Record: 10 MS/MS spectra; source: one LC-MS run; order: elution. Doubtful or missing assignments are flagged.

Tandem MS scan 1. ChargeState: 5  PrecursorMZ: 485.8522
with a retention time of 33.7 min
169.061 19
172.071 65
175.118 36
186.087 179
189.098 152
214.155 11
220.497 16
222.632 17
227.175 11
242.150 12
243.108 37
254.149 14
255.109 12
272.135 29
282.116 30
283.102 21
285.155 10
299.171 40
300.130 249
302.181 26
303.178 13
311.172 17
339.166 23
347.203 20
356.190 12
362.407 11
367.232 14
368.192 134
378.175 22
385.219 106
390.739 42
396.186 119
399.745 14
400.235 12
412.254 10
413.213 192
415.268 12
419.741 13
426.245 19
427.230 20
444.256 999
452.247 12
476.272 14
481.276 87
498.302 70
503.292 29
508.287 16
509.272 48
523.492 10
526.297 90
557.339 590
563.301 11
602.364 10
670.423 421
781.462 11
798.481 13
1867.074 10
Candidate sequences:
1. NHHQQQVDSIIKEHEVSIQR (probable, 90%)
Modified residues: none
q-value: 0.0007
Protein's organism: Homo sapiens
Measured neutral mass: 2424.225 Da
Fragment assignments:
y1+: 175.118
y2+: 303.178
b6-H2O++: 378.175
y4+: 503.292
y9++: 563.301
y5+: 602.364
Probably mixed in: GGGQIIPTAR [z=2] - b3+ 172.071, b4+ 300.130, y3+ 347.203, b5+ 413.213, y4+ 444.256, b6+ 526.297, y5+ 557.339, y6+ 670.423, y7+ 798.481

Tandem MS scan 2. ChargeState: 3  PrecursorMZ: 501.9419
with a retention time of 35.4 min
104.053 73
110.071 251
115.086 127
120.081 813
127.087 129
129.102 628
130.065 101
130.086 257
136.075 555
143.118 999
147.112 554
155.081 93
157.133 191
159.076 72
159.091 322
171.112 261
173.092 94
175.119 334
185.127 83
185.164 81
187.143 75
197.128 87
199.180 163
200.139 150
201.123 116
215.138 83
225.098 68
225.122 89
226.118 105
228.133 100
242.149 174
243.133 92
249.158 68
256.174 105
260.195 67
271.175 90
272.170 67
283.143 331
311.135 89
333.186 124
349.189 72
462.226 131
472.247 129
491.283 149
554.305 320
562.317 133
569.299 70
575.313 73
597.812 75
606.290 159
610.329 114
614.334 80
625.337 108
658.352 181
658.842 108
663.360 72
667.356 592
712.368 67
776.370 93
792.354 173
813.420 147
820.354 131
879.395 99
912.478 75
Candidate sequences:
1. GLNSRLEATAASSVK (probable, 90%)
Modified residues: none
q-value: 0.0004
Protein's organism: Homo sapiens
Measured neutral mass: 1502.804 Da
Fragment assignments:
y1-H2O+: 129.102
y1-NH3+: 130.086
a2+: 143.118
y1+: 147.112
b2+: 171.112
y5+: 491.283
y6+: 562.317
y12++: 610.329
y13-H2O++: 658.352
y13-NH3++: 658.842
y7+: 663.360
y13++: 667.356

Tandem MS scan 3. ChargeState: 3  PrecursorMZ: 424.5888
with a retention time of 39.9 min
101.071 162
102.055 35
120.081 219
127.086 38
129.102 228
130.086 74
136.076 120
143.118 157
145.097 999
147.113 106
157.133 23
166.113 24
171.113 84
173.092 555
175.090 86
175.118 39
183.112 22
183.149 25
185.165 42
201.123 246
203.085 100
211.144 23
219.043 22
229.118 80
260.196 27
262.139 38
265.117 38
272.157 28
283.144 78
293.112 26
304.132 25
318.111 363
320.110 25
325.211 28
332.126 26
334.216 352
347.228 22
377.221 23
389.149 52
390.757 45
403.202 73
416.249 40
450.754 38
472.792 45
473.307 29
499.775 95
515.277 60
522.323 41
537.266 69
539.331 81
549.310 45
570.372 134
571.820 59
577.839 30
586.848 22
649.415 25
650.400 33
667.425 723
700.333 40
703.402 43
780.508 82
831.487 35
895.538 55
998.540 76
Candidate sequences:
1. VEVLKEQVSIK (probable, 90%)
Modified residues: none
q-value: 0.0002
Protein's organism: Homo sapiens
Measured neutral mass: 1270.745 Da
Fragment assignments:
Imm-Q: 101.071
Imm-E: 102.055
y1-H2O+: 129.102
y1-NH3+: 130.086
y1+: 147.113
a2+: 201.123
b2+: 229.118
y2+: 260.196
y3+: 347.228
y7++: 416.249
y8++: 472.792
y9++: 522.323
y10-H2O++: 577.839
y10++: 586.848
y6+: 703.402
y7+: 831.487
Probably mixed in: TAVCDIPPRGLK [z=3] - b2+ 173.092, y5+ 570.372, y6+ 667.425, b7+ 700.333, y7+ 780.508, y8+ 895.538, y9+ 998.540

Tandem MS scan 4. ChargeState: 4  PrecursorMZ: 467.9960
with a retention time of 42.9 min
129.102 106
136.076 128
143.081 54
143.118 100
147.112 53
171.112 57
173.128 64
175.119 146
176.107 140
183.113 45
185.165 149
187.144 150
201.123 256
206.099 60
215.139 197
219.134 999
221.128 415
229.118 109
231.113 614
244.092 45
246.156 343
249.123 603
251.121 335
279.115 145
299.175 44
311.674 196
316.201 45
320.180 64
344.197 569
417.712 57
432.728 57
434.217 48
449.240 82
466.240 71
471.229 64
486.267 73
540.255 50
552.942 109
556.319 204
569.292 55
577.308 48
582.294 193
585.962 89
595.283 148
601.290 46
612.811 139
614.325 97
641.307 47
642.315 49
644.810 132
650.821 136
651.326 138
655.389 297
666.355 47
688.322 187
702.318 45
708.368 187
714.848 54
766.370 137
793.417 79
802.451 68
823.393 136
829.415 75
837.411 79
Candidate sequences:
1. IVDLQHTEVPDAYRGR (confident, 99%)
Modified residues: none
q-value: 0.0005
Protein's organism: Homo sapiens
Measured neutral mass: 1867.955 Da
Fragment assignments:
Imm-Y: 136.076
y1+: 175.119
a2+: 185.165
y5++: 311.674
y7++: 417.712
y11+++: 434.217
y14+++: 552.942
y10++: 582.294
y15+++: 585.962
y11-NH3++: 642.315
y11++: 650.821
b12-NH3++: 651.326
y12++: 714.848
Probably mixed in: RISEQFTAM(ox)FR [z=3] - b4+ 486.267, y4+ 540.255, b5+ 614.325, y5+ 641.307

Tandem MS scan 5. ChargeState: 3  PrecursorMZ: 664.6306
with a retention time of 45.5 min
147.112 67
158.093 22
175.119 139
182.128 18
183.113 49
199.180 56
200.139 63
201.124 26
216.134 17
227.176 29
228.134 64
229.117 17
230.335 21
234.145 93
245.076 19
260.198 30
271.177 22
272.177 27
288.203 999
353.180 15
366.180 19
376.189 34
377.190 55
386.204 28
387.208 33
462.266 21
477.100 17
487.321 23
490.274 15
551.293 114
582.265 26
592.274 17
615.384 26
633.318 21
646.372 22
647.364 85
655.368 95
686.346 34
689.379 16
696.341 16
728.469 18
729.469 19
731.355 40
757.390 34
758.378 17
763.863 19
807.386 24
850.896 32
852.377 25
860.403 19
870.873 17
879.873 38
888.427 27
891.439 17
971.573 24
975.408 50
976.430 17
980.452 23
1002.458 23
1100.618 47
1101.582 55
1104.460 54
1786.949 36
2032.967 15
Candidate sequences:
1. YRTFYEDEMASHLDSK (confident, 99%)
Modified residues: none
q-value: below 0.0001
Protein's organism: Homo sapiens
Measured neutral mass: 1990.870 Da
Fragment assignments:
y1+: 147.112
y2-H2O+: 216.134
y2+: 234.145
b5++: 366.180
y6+: 686.346
b5+: 731.355
y7+: 757.390
b6+: 860.403
b14-H2O++: 870.873
b14++: 879.873
y8+: 888.427
b7+: 975.408
b8+: 1104.460

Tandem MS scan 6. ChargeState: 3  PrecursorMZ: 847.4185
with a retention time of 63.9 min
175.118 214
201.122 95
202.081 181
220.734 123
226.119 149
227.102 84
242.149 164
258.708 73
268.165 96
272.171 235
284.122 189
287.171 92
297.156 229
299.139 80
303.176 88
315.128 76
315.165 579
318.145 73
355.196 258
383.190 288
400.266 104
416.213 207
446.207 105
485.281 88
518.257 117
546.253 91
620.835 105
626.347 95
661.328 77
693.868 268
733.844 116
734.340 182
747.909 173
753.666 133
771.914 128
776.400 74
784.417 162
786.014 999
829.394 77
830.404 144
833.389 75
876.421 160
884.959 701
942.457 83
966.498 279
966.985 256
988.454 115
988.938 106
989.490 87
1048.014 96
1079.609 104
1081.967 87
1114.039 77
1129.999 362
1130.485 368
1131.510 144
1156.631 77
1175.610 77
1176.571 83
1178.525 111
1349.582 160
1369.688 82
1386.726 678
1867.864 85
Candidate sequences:
1. NSLMYYPEGVPDEEQLFKKPR (confident, 99%)
Modified residues: none
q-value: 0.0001
Protein's organism: Homo sapiens
Measured neutral mass: 2539.234 Da
Fragment assignments:
y1+: 175.118
b2+: 202.081
y2+: 272.171
internal PEG: 284.122
a3+: 287.171
b3-H2O+: 297.156
b3+: 315.165
internal PEGV: 383.190
y3+: 400.266
b4+: 446.207
internal EQLF: 518.257
y11++: 693.868
y13++: 771.914
y15++: 884.959
y16++: 966.498
y17++: 1048.014
y9-H2O+: 1156.631
b12-NH3+: 1349.582
y11-NH3+: 1369.688
y11+: 1386.726

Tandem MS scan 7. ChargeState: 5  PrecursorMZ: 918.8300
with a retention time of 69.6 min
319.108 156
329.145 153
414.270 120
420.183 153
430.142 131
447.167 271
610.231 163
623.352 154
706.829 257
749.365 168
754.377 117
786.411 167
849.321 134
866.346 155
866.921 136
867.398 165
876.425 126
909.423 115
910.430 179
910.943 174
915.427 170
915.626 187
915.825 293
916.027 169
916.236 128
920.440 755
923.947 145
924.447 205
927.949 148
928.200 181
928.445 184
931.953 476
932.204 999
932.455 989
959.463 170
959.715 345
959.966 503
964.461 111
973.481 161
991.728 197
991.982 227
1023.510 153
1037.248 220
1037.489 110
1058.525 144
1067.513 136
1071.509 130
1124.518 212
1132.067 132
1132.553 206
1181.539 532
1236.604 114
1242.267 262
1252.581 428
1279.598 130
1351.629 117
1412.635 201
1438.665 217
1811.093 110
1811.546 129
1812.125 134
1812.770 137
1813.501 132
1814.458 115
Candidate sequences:
1. M(ox)NGQYQQPTDSLNNDNKYSLFAVVNHQGTLESGHYTSFIR (probable, 90%)
Modified residues: oxidation on M1
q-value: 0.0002
Protein's organism: Homo sapiens
Measured neutral mass: 4589.114 Da
Fragment assignments:
b3+: 319.108
b4-NH3+: 430.142
b4+: 447.167
b5+: 610.231
y5+: 623.352
y6+: 786.411
b7-NH3+: 849.321
b7+: 866.346
y15++: 866.921
parent-NH3^5: 915.427
parent-NH3^5 M+1: 915.626
parent-NH3^5 M+2: 915.825
parent-NH3^5 M+3: 916.027
y16++: 923.947
y16++ M+1: 924.447
y17-H2O++: 964.461
y17++: 973.481
y19++: 1058.525
y9+: 1067.513
y20++: 1132.067
y33+++: 1242.267

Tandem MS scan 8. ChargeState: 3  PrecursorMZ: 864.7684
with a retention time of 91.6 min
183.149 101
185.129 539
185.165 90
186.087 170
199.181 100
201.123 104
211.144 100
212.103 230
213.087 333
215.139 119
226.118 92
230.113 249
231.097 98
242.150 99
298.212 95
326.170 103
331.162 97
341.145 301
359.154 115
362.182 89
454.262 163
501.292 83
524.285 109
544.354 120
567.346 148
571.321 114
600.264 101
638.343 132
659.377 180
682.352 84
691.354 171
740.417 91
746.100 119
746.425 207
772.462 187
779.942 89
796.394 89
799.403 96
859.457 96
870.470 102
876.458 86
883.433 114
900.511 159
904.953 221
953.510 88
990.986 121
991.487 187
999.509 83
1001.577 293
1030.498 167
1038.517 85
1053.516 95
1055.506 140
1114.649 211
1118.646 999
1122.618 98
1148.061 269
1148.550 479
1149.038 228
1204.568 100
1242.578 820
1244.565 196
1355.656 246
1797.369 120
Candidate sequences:
1. ALIGQEGDPDLKLPDFSYCILER (probable, 90%)
Modified residues: none
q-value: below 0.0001
Protein's organism: Homo sapiens
Measured neutral mass: 2591.283 Da
Fragment assignments:
b2+: 185.129
b3+: 298.212
internal PDL: 326.170
internal PDLK: 454.262
internal PDLKL: 567.346
y6+: 796.394
y7+: 883.433
y15++: 904.953
y17++: 990.986
y17++ M+1: 991.487
y8+: 1030.498
y18++: 1055.506
y20++: 1148.061
y10+: 1242.578
y11+: 1355.656

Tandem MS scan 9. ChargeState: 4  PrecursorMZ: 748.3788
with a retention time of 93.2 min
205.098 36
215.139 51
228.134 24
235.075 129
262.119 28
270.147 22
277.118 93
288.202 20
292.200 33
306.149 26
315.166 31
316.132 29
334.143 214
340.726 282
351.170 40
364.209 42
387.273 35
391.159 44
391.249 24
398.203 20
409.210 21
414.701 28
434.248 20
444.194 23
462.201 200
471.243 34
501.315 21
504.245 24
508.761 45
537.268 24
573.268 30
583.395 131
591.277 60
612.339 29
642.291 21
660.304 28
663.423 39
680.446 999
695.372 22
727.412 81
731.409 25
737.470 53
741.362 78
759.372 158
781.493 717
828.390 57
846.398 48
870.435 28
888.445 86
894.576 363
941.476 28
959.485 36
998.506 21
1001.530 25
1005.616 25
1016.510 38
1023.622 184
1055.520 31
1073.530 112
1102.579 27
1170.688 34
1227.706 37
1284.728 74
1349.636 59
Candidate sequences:
1. LGGTALAQCFSQLGEHPPDLDLPENLVR (possible, 60%)
2. something unlisted (possible, 40%)
Measured neutral mass: 2989.486 Da
Fragment assignments:
b3+: 228.134
y6++: 364.209
y3+: 387.273
y4+: 501.315
b8-NH3+: 695.372
y6+: 727.412
Probably mixed in: M(ox)SVQPTVSLGGFEITPPVVLR [z=3] - b2+ 235.075, y2+ 288.202, b3+ 334.143, b4+ 462.201, y5+ 583.395, b6+ 660.304, y6+ 680.446, b7+ 759.372, y7+ 781.493, y8+ 894.576, b9+ 959.485, b10+ 1016.510, y9+ 1023.622, b11+ 1073.530, y10+ 1170.688, y11+ 1227.706, y12+ 1284.728, b13+ 1349.636

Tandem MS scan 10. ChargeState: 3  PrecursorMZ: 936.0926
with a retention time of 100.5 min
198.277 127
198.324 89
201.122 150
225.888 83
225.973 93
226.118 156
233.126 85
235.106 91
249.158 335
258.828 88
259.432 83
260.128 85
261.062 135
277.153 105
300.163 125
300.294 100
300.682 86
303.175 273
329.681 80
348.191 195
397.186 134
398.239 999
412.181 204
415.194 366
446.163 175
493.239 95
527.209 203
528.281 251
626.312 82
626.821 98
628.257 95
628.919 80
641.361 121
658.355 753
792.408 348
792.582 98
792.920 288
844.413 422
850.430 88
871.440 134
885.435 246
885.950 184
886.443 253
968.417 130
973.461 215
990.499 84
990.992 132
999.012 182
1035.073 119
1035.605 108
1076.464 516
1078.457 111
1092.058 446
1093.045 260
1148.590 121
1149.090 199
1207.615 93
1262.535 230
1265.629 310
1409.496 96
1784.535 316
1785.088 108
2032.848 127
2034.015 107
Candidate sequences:
1. EVWLLETPQADDFWCEGEPYPGPK (probable, 90%)
Modified residues: none
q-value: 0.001
Protein's organism: Homo sapiens
Measured neutral mass: 2805.256 Da
Fragment assignments:
a2+: 201.122
y6++: 329.681
b3-H2O+: 397.186
y4+: 398.239
internal PQAD: 412.181
b3+: 415.194
internal PQADD: 527.209
b4+: 528.281
b5+: 641.361
y6+: 658.355
y8+: 844.413
b7+: 871.440
y17++: 968.417
y9+: 973.461
y10+: 1076.464
y11+: 1262.535

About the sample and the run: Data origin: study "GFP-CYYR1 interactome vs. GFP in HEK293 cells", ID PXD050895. Biological source: Homo sapiens. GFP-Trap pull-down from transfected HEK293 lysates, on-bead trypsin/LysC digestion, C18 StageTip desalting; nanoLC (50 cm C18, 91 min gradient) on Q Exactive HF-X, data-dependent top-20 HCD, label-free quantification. Peptides were produced with trypsin as the protease. Instrument and fragmentation method: Q Exactive HF-X, HCD.